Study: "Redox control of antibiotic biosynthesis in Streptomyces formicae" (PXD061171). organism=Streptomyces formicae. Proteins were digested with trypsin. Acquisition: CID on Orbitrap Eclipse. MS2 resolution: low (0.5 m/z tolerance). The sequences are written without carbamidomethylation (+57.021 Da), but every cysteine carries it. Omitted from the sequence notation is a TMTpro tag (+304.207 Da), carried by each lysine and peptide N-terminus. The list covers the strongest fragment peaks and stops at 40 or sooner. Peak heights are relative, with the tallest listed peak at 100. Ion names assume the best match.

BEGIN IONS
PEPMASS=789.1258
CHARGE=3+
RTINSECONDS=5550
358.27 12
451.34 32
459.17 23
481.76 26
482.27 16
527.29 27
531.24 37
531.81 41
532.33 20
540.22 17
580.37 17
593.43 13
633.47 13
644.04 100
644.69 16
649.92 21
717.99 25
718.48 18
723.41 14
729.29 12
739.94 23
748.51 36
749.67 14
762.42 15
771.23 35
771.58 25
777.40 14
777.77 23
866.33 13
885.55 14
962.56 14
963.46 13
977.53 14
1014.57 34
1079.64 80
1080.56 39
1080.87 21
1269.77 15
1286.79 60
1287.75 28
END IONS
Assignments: 451.34: y1 +K | 580.37: y2 +E | 748.51: y4 +PA | 977.53: y6 +DN | 1286.79: y9 +PVI | 644.04: y9^2+ | 633.47: b3 +NLT | 1079.64: b7 | 762.42: b4-18 | 962.56: b6-18 | 749.67: y4 13C | 1080.56: b7 13C | 1287.75: y9 13C
ID: NLTFVTVPVIDNPAEK, 0.90
Theoretical neutral mass: 2364.3550 Da
Share of listed intensity explained: 45%
Organism: Streptomyces formicae
Neutral mass: 2364.356 Da